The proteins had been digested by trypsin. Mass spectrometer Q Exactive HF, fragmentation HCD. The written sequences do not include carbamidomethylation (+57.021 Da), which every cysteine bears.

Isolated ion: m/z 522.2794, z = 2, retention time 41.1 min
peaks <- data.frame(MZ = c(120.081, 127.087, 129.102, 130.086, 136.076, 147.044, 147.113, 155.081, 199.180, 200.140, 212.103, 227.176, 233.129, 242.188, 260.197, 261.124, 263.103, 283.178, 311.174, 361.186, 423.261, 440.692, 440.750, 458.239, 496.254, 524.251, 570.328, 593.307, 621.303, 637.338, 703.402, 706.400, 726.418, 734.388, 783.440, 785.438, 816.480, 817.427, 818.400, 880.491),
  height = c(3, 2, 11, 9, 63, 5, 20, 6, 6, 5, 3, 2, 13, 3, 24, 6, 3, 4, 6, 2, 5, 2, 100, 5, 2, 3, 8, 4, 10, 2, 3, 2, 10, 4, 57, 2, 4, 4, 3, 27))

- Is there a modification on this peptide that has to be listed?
  None.

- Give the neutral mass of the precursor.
  1042.544 Da. Working: subtract the proton mass 1.00728 from the m/z, then multiply by 2.

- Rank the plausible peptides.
  YPGGVFYLK
Probability correct: 0.99

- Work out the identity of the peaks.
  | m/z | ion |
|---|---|
| 147.11 | y1 |
| 260.20 | y2 |
| 423.26 | y3 |
| 570.33 | y4 |
| 726.42 | y6 |
| 783.44 | y7 |
| 880.49 | y8 |
| 440.75 | y8++ |
| 261.12 | b2 |
| 621.30 | b6 |
| 129.10 | y1-H2O |
| 130.09 | y1-NH3 |
| 242.19 | y2-H2O |
| 233.13 | a2 |
| 593.31 | a6 |
| 127.09 | int PG-CO |
| 155.08 | int PG |
| 212.10 | int PGG |
| 311.17 | int PGGV |
| 361.19 | int GGVF |
| 458.24 | int PGGVF |
| 120.08 | imm(F) |
| 136.08 | imm(Y) |

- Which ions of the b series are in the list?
  b2 and b6.

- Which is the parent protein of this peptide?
  Soluble scavenger receptor cysteine-rich domain-containing protein SSC5D (SMAX5B_008157, A0A2U9CTD0), residues 1312 to 1320; it is shared, with other genes numbering 2.